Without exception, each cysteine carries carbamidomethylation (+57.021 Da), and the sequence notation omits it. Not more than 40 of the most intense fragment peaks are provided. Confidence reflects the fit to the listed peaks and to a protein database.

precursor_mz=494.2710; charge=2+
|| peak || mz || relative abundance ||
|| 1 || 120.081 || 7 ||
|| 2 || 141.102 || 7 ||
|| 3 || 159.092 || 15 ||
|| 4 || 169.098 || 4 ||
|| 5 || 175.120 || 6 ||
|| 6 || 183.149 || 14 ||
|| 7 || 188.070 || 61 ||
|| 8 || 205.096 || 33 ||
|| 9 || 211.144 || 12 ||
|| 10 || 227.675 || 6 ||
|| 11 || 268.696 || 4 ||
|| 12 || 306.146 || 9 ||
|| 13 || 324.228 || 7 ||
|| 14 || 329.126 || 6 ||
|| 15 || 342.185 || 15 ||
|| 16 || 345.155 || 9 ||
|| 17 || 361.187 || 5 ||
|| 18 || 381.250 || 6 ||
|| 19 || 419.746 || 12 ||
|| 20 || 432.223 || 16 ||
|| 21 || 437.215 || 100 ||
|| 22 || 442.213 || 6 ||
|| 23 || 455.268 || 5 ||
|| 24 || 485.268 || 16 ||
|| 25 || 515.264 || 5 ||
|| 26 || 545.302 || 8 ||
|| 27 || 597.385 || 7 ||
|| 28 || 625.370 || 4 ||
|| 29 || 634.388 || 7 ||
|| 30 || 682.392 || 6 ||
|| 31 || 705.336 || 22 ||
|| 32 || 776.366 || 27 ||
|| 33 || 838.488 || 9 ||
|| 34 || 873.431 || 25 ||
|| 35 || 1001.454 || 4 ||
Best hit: MPLIGLGTW
ID confidence: 75%
Other contenders: MPILGLGTW - 25%
Annotation for the leading candidate: W immonium at 159.092; y1+ at 205.096; y2+ at 306.146; int. PLI at 324.228; b3+ at 342.185; y3-H2O+ at 345.155; int. PLIG at 381.250; b4+ at 455.268; parent-H2O++ at 485.268; y5-H2O+ at 515.264; b6+ at 625.370; b7+ at 682.392; y8-H2O+ at 838.488

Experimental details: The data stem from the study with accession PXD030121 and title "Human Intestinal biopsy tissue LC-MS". The specimen is from Homo sapiens. Sample conditions: material: colon biopsy tissue; clinical group: severe ulcerative colitis; treatment: none (no infliximab history). enzyme=trypsin. Note that the data were acquired on Orbitrap Exploris 480 with HCD fragmentation.